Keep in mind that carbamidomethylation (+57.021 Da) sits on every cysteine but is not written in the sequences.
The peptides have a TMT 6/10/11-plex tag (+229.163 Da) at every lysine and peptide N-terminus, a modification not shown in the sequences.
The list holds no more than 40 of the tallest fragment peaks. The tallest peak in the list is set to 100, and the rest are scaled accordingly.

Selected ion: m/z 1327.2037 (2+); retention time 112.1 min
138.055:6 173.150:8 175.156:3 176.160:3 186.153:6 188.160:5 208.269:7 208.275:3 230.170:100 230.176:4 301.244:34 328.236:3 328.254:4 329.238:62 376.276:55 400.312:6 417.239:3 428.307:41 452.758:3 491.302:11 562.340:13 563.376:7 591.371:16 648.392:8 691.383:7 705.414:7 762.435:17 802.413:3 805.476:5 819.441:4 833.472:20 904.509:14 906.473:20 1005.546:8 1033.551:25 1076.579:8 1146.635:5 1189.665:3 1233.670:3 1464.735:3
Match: VVYGGGAAEISCALAVSQEADK (confident, 99%)
Mods: only the fixed ones; Theoretical neutral mass: 2652.3835 Da; Precursor error: +3.5 ppm; Bond coverage: 20 of 21; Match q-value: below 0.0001; Protein match: T-complex protein 1 subunit epsilon (CCT5, P48643); Protein positions: 418-439; Organism: Homo sapiens; Neutral mass: 2652.393 Da
Marked peaks:
intact tag: 230.170
a(1): 301.244
b(1): 329.238
y(1): 376.276
a(2): 400.312
b(2): 428.307
y(2): 491.302
y(3): 562.340
a(3): 563.376
b(3): 591.371
b(4): 648.392
y(4): 691.383
b(5): 705.414
b(6): 762.435
y(5)-NH3: 802.413
a(7): 805.476
y(5): 819.441
b(7): 833.472
b(8): 904.509
y(6): 906.473
y(7): 1005.546
b(9): 1033.551
y(8): 1076.579
b(10): 1146.635
y(9): 1189.665
b(11): 1233.670
b(13): 1464.735

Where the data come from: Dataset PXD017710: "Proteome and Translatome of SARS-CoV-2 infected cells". The sample under study is from Homo sapiens. Recorded for this sample: run type: fraction series; material: cells; fraction: 4. Proteolysis was carried out with trypsin. Instrument = Q Exactive HF; fragmentation = HCD.